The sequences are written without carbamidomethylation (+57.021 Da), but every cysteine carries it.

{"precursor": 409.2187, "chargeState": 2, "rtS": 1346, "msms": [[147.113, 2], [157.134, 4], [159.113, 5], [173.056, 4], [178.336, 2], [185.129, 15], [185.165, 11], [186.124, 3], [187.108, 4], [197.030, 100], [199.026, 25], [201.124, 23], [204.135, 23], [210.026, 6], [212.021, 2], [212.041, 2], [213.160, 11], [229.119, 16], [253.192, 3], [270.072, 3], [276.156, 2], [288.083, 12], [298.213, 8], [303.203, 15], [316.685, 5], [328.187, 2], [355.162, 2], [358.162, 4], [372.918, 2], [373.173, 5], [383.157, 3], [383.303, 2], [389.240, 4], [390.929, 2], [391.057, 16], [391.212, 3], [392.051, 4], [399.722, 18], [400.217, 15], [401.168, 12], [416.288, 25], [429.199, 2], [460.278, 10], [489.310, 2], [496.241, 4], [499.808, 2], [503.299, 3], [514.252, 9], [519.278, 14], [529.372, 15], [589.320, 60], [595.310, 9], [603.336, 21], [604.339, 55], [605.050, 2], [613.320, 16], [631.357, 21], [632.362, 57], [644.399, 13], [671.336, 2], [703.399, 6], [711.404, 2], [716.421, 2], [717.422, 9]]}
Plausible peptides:
  DLEALEK 95%
Modified residues: none; Calculated mass: 816.4229 Da; Cleavages seen: 5 of 6; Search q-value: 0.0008; Neutral mass: 816.423 Da
Fragment annotation: 589.32 [y5]; 201.12 [a2]; 229.12 [b2]; 400.22 [prec-H2O^2]; 460.28 [y4]; 358.16 [b3]; 389.24 [y3]; 147.11 [y1]; 276.16 [y2]; 429.20 [b4]

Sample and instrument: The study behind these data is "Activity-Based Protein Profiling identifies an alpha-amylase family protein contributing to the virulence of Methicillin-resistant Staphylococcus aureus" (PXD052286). The sample was obtained from Staphylococcus aureus. Conditions of this sample: strain: USA300 JE2; material: cells; medium: tryptic soy agar with 100 mM MgCl2; time: 24 h growth; extract: streptavidin enrichment of probe-labelled proteins. The digesting enzyme was trypsin. Instrument: LTQ Orbitrap; fragmentation: CID.